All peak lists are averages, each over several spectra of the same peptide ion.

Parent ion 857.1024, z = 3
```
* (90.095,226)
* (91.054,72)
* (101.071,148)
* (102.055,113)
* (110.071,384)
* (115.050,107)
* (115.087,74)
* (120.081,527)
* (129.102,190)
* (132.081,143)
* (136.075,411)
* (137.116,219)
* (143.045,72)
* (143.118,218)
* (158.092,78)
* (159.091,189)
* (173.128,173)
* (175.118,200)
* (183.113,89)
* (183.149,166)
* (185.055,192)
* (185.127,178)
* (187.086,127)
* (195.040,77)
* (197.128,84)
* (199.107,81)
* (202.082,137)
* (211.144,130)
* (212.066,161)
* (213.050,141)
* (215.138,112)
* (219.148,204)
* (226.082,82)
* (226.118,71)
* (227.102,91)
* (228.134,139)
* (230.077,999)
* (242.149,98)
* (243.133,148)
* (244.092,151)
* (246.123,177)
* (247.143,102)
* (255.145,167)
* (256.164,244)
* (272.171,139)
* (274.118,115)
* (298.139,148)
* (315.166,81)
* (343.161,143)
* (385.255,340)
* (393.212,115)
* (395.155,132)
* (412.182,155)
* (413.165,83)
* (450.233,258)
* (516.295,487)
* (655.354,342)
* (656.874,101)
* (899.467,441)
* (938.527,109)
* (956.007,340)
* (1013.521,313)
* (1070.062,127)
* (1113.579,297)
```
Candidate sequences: {"DN(+0.98)ISLDLGNNAEAVILREDMLPR": "probable, 90%"}
Modified residues: deamidation on N2
Formula: C108H181N31O39S
Calculated monoisotopic mass: 2568.2854 Da
Protein match: Transcription termination/antitermination protein NusA (nusA, P0AFF6)
Location: 148-170
Species: Escherichia coli
Peaks accounted for: 516.30 (y(4)) | 899.47 (y(16)^2+) | 385.26 (y(3)) | 956.01 (y(17)^2+) | 1013.52 (y(18)^2+) | 1113.58 (y(20)^2+) | 175.12 (y(1)) | 255.15 (y(2)-NH3) | 213.05 (b(2)-H2O) | 272.17 (y(2)) | 1070.06 (y(19)^2+) | 102.06 (imm E) | 656.87 (y(11)^2+) | 413.17 (b(4)-H2O) | 158.09 (y(1)-NH3)

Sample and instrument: Material from Escherichia coli was analysed. Which fragmentation method? HCD.